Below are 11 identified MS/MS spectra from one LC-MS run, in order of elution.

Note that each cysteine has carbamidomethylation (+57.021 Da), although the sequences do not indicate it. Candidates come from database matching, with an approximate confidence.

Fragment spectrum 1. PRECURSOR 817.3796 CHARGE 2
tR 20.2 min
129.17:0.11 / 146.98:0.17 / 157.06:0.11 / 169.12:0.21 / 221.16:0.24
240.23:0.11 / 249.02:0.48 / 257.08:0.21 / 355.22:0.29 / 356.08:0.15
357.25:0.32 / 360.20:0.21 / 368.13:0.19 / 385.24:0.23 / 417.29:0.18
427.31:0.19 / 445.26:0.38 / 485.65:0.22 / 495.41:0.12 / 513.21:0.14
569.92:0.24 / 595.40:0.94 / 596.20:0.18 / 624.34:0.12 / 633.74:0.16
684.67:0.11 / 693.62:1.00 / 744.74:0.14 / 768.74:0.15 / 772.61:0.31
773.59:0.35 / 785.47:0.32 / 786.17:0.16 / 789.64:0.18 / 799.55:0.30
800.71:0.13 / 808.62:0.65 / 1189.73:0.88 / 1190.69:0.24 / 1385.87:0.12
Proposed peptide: M[Oxidation]TPVPDDTQASDGRK
Certainty: very likely, 90%
Calculated monoisotopic mass: 1632.7413 Da
Order taken from the database: M1-T2, P3-V4, P5-D7, T8-D12, G13-R14
Fragment annotation: 146.98 = y1; 360.20 = y3; 1189.73 = y11; 595.40 = y11 2+; 1385.87 = y13; 693.62 = y13 2+; 249.02 = b2; 445.26 = b4; 772.61 = b7; 129.17 = y1-H2O; 427.31 = b4-H2O; 221.16 = a2; 417.29 = a4; 808.62 = precursor-H2O 2+; 1190.69 = y11 13C

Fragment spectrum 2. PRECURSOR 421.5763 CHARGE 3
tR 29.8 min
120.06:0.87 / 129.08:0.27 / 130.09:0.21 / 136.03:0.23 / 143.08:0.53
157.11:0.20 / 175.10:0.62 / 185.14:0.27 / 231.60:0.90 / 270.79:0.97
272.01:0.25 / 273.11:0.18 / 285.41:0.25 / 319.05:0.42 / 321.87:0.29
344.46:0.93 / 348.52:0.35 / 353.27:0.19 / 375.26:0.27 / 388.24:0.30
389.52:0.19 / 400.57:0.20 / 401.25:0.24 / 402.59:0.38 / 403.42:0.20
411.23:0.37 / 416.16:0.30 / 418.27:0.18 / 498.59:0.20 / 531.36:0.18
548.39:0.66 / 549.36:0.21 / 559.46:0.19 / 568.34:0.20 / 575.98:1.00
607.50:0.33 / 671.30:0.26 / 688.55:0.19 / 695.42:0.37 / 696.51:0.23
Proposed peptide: RKLGLFCNVR
Certainty: near certain, 99%
Calculated monoisotopic mass: 1261.7077 Da
Order taken from the database: R1-L5, N8-V9
Fragment annotation: 175.10 = y1; 388.24 = y3; 548.39 = y4; 695.42 = y5; 348.52 = y5 2+; 568.34 = b5; 157.11 = y1-H2O; 531.36 = y4-NH3; 120.06 = immonium F; 549.36 = y4 13C

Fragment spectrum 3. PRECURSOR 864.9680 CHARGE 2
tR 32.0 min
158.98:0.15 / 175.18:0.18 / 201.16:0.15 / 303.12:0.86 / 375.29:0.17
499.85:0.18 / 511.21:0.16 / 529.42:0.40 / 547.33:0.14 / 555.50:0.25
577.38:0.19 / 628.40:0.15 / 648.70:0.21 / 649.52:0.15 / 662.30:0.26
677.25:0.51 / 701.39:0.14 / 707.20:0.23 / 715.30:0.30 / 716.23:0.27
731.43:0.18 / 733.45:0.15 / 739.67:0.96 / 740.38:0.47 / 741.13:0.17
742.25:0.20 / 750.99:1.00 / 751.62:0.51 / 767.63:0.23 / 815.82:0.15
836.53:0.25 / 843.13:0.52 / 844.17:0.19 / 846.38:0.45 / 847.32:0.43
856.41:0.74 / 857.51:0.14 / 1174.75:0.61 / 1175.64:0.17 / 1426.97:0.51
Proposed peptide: VEVARPASTATTIEQR
Certainty: very likely, 90%
Calculated monoisotopic mass: 1727.9166 Da
Order taken from the database: A4-R5, P6-E14
Fragment annotation: 175.18 = y1; 303.12 = y2; 1174.75 = y11; 701.39 = y13 2+; 750.99 = y14 2+; 815.82 = y15 2+; 555.50 = b5; 1426.97 = b14; 628.40 = y5-H2O; 742.25 = y14-H2O 2+; 201.16 = a2; 856.41 = precursor-H2O 2+; 1175.64 = y11 13C

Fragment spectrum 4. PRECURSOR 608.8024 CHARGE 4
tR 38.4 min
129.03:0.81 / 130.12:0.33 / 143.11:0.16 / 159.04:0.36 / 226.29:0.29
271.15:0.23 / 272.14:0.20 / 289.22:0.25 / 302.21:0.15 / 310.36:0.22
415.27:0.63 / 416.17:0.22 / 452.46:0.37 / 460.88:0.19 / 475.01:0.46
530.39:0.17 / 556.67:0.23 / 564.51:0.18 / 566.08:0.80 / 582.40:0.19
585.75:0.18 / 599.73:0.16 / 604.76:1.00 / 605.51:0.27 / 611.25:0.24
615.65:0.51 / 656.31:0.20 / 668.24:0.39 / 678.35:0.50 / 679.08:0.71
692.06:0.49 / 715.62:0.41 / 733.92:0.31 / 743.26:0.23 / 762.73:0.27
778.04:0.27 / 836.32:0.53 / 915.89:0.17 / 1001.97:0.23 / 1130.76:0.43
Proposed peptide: CKAAGNCWEPKPGFPEKIAGSK
Certainty: near certain, 99%
Calculated monoisotopic mass: 2431.1777 Da
Order taken from the database: C1-K2, G5-C7, P10-K11, P12-F14, P15-K22
Fragment annotation: 415.27 = y8 2+; 1130.76 = y11; 566.08 = y11 2+; 678.35 = y13 2+; 743.26 = y14 2+; 836.32 = y15 2+; 1001.97 = y18 2+; 668.24 = y18 3+; 715.62 = y20 3+; 289.22 = b2; 475.01 = b8 2+; 271.15 = b2-H2O; 915.89 = b16 2+ or y16 2+; 604.76 = precursor-H2O 4+; 159.04 = immonium W

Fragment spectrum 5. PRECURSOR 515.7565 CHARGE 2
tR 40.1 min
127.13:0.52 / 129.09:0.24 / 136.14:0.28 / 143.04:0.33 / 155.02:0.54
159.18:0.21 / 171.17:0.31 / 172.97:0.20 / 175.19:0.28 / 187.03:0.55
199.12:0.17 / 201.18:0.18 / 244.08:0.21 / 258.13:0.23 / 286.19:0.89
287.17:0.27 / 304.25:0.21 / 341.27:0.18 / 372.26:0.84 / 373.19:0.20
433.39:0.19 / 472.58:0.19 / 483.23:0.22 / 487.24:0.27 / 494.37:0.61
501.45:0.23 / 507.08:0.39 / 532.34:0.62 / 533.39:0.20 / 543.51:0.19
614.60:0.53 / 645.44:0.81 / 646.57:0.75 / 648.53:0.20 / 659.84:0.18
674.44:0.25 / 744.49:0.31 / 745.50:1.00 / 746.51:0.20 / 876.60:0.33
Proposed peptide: GPMMIEPGAK
Certainty: near certain, 99%
Calculated monoisotopic mass: 1029.4987 Da
Order taken from the database: G1-P2, P7-K10
Fragment annotation: 372.26 = y4; 501.45 = y5; 614.60 = y6; 745.50 = y7; 876.60 = y8; 155.02 = b2; 286.19 = b3; 201.18 = y2-NH3; 127.13 = a2; 258.13 = a3; 507.08 = precursor-H2O 2+; 373.19 = y4 13C; 746.51 = y7 13C

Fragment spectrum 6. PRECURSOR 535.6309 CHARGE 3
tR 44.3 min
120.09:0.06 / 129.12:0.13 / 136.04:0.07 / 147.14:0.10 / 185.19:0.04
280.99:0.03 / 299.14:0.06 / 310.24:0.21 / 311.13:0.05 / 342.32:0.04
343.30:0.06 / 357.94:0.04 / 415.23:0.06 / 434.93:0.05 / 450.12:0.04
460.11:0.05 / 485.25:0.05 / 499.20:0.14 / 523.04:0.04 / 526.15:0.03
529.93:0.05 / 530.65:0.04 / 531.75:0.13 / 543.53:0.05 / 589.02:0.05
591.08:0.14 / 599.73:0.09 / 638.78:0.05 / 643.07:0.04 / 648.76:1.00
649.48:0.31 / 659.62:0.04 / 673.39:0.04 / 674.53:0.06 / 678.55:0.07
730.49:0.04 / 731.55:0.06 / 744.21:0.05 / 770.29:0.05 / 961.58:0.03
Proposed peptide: RLREEAAAVLADYK
Certainty: near certain, 99%
Calculated monoisotopic mass: 1603.8682 Da
Order taken from the database: R1-V9, L10-A11
Fragment annotation: 147.14 = y1; 310.24 = y2; 499.20 = b9 2+; 591.08 = b11 2+; 648.76 = b12 2+; 129.12 = a1 or y1-H2O; 136.04 = immonium Y

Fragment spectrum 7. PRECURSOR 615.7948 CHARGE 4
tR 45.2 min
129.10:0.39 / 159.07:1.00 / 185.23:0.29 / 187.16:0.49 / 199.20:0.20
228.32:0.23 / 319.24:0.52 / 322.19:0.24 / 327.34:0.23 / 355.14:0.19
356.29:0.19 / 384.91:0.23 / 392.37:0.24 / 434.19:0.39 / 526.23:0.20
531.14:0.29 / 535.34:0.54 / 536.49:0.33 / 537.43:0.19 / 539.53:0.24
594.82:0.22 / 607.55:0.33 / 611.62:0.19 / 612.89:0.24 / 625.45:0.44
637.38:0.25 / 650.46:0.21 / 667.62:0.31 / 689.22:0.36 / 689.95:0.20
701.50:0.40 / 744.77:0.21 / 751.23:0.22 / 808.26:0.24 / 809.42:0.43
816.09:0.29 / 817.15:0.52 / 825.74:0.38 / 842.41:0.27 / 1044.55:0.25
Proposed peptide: VKVVQAWGEETHFGNQDTDGSR
Certainty: near certain, 99%
Calculated monoisotopic mass: 2459.1466 Da
Order taken from the database: V1-K2, V4-A6, G8-E10, T11-N15, G20-R22
Fragment annotation: 319.24 = y3; 434.19 = y4; 535.34 = y5; 650.46 = y6; 667.62 = y12 2+; 825.74 = y15 2+; 612.89 = y16 3+; 228.32 = b2; 327.34 = b3; 625.45 = b6; 842.41 = b15 2+; 611.62 = precursor-H2O 4+; 159.07 = immonium W

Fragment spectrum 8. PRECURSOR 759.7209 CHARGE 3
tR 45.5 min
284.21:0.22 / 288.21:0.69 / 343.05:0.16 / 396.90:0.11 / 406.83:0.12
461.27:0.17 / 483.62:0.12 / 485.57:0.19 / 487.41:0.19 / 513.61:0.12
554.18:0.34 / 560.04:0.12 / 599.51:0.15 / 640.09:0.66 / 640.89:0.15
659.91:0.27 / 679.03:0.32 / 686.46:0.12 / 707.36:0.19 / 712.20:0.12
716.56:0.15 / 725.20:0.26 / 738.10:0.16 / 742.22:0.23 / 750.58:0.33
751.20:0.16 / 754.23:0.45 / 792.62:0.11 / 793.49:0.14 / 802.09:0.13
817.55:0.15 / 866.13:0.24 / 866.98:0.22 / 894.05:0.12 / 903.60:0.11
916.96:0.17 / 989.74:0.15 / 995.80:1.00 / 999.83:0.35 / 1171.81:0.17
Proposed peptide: VRDQGHVEGKGDPASVLEDLR
Certainty: very likely, 90%
Calculated monoisotopic mass: 2276.1509 Da
Order taken from the database: V1-V7, G9-K10, G11-D12, P13-D19, L20-R21
Fragment annotation: 288.21 = y2; 999.83 = y9; 1171.81 = y11; 679.03 = y13 2+; 792.62 = b7; 396.90 = b7 2+; 554.18 = b10 2+; 640.09 = b12 2+; 995.80 = b19 2+; 903.60 = b8-H2O

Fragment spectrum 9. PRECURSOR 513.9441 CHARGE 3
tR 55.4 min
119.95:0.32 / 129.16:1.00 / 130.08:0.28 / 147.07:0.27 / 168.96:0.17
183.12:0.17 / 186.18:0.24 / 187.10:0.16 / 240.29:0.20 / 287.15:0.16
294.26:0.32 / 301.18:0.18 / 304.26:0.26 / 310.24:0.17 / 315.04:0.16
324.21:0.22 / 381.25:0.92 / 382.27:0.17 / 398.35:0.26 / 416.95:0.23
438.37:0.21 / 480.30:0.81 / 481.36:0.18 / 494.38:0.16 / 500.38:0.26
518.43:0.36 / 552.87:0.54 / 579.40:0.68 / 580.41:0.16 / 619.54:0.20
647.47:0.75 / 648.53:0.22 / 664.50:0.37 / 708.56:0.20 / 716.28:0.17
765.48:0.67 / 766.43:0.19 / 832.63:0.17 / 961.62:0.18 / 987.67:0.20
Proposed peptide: FRITEQGEVVSFK
Certainty: near certain, 99%
Calculated monoisotopic mass: 1538.8093 Da
Order taken from the database: F1-R2, I3-T4
Fragment annotation: 147.07 = y1; 294.26 = y2; 381.25 = y3; 480.30 = y4; 579.40 = y5; 708.56 = y6; 765.48 = y7; 304.26 = b2; 518.43 = b4; 647.47 = b5; 324.21 = b5 2+; 832.63 = b7; 416.95 = b7 2+; 961.62 = b8; 129.16 = y1-H2O; 438.37 = y8-H2O 2+; 287.15 = b2-NH3; 500.38 = b4-H2O; 382.27 = y3 13C; 648.53 = b5 13C; 766.43 = y7 13C

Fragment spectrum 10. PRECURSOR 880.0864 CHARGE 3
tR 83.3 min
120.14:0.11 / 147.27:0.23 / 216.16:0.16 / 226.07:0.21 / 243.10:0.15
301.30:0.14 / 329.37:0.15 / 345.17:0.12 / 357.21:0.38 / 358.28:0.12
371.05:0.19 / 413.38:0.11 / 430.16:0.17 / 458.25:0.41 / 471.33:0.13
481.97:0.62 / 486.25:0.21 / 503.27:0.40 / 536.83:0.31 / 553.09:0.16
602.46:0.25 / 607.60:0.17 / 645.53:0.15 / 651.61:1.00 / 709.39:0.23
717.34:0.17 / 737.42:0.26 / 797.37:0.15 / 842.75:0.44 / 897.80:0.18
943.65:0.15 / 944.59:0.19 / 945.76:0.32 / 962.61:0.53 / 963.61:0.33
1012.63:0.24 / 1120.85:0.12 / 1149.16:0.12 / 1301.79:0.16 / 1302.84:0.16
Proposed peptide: MNQEVMNLFNQQAQPQSFDQIK
Certainty: very likely, 90%
Calculated monoisotopic mass: 2637.2316 Da
Order taken from the database: M1-V5, M6-N10, Q12-Q14, P15-Q16, S17-I21
Fragment annotation: 147.27 = y1; 737.42 = y6; 962.61 = y8; 481.97 = y8 2+; 645.53 = y11 2+; 709.39 = y12 2+; 602.46 = b5; 357.21 = b3-NH3; 486.25 = b4-NH3 or y4-NH3; 503.27 = y4 or b4; 944.59 = y8-H2O or y16-H2O 2+; 120.14 = immonium F; 358.28 = b3-NH3 13C; 963.61 = y8 13C

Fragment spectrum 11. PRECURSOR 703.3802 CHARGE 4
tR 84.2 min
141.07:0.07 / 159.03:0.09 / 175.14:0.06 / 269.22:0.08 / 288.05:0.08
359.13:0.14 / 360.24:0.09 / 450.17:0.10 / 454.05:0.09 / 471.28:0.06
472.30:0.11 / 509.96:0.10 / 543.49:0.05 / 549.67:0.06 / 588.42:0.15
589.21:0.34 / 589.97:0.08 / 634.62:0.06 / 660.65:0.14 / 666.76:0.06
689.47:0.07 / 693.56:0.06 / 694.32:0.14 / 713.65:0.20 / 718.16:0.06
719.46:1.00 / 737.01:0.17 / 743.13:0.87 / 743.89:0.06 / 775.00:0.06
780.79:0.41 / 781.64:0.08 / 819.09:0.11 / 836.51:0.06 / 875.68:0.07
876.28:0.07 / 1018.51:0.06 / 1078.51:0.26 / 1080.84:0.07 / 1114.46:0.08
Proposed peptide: ADGDLLAPGRPLTLTWDNGQGLVFKR
Certainty: very likely, 90%
Calculated monoisotopic mass: 2809.4875 Da
Order taken from the database: A1-D2, G3-D4, P8-L12, T13-T15, W16-D17, N18-Q20, G21-V23, F24-K25
Fragment annotation: 175.14 = y1; 450.17 = y3; 719.46 = y6; 1018.51 = y9; 509.96 = y9 2+; 660.65 = y11 2+; 1078.51 = y19 2+; 743.13 = y20 3+; 780.79 = y21 3+; 875.68 = y24 3+; 359.13 = b4; 472.30 = b5; 589.21 = b12 2+; 159.03 = immonium W

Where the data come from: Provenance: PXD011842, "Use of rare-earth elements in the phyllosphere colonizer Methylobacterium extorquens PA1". The biological material was derived from Methylorubrum extorquens PA1. Experimental condition: strain: PA1; material: bacterial cells. The peptides come from proteins digested with trypsin. Instrument: Orbitrap Fusion, HCD. MS2 resolution: low (0.5 m/z tolerance).